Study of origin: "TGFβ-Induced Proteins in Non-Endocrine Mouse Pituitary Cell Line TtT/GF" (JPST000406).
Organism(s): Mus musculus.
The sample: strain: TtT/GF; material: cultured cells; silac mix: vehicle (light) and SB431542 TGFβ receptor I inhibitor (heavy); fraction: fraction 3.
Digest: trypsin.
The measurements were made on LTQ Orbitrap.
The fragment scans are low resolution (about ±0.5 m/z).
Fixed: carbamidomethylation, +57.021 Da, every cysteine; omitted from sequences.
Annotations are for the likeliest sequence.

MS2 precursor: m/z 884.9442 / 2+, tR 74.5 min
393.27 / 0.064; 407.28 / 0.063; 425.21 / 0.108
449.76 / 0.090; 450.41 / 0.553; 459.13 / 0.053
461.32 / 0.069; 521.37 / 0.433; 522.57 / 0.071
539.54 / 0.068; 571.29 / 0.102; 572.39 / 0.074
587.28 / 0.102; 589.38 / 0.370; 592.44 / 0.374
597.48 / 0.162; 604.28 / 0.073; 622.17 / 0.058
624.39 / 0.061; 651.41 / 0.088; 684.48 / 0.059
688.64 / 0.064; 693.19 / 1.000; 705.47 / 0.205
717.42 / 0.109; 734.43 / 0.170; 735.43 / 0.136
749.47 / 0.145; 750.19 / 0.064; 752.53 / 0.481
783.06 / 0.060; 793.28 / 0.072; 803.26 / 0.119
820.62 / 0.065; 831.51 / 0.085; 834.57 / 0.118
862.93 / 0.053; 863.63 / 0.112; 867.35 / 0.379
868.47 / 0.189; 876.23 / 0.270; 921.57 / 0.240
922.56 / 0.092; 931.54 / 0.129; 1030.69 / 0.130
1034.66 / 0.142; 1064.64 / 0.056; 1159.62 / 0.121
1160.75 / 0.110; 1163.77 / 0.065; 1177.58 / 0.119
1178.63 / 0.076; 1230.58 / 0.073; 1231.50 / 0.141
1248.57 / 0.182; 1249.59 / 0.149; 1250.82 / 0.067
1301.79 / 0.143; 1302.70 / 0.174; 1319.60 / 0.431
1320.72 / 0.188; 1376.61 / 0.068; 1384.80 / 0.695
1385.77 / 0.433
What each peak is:
| m/z | ion |
|---|---|
| 393.27 | y(3) |
| 450.41 | y(4) |
| 521.37 | y(5) |
| 592.44 | y(6) |
| 705.47 | y(7) |
| 834.57 | y(8) |
| 921.57 | y(9) |
| 461.32 | y(9)^2 |
| 1034.66 | y(10) |
| 1163.77 | y(11) |
| 783.06 | y(15)^2 |
| 735.43 | b(7) |
| 1064.64 | b(10) |
| 1177.58 | b(11) |
| 1248.57 | b(12) |
| 1319.60 | b(13) |
| 1376.61 | b(14) |
| 589.38 | b(6)-17 |
| 717.42 | b(7)-18 |
| 831.51 | b(8)-17 |
| 1159.62 | b(11)-18 |
| 1230.58 | b(12)-18 |
| 1301.79 | b(13)-18 |
| 1302.70 | b(13)-17 |
| 876.23 | parent-18^2 |
| 922.56 | y(9) M+1 |
| 1160.75 | b(11)-18 M+1 |
| 1178.63 | b(11) M+1 |
| 1249.59 | b(12) M+1 |
Suggested sequence: GFLNSSELSELAAGPDR(+6) 99%
PTMs: a heavy SILAC label on R17; Chemical formula: C69[13C]6H119N21O28; Monoisotopic mass: 1767.8735 Da; Protein: Elongation factor Ts, mitochondrial (Tsfm, Q9CZR8); Residues: 161-177; Stretches of unproven order: G1-F2, L3-S6, P15-R17